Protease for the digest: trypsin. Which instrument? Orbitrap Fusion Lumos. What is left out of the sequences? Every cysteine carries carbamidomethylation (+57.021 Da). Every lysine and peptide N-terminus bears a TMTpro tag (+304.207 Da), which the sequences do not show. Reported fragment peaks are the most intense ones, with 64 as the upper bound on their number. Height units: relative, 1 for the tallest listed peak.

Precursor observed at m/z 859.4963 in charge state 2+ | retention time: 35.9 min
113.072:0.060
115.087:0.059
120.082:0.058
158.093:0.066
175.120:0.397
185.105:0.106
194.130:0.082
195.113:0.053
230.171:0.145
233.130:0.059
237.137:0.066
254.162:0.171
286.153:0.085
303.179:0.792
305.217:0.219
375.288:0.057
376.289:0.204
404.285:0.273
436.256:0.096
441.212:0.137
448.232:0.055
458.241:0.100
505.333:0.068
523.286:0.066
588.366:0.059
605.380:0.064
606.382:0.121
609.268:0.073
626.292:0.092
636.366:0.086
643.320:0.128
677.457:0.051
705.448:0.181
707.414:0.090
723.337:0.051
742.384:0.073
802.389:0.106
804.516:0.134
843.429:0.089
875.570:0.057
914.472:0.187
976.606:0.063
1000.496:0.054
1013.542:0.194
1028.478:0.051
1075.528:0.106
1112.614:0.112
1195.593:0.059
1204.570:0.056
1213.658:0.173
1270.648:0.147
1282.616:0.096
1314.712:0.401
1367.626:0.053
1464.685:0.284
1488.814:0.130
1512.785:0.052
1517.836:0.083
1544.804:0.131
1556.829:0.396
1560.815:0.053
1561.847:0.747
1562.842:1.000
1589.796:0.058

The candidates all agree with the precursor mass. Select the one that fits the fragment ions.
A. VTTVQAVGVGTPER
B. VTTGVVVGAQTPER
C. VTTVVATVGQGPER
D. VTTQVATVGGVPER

C, peptide VTTVVATVGQGPER.

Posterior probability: 99%
Assigned peaks: 175.120 -> y1; 458.241 -> y4; 643.320 -> y6; 742.384 -> y7; 843.429 -> y8; 914.472 -> y9; 1013.542 -> y10; 1112.614 -> y11; 1213.658 -> y12; 1314.712 -> y13; 404.285 -> b1; 505.333 -> b2; 606.382 -> b3; 705.448 -> b4; 804.516 -> b5; 976.606 -> b7; 158.093 -> y1-17; 286.153 -> y2-18; 441.212 -> y4-17; 626.292 -> y6-17; 588.366 -> b3-18; 376.289 -> a1; 677.457 -> a4; 305.217 -> tag ion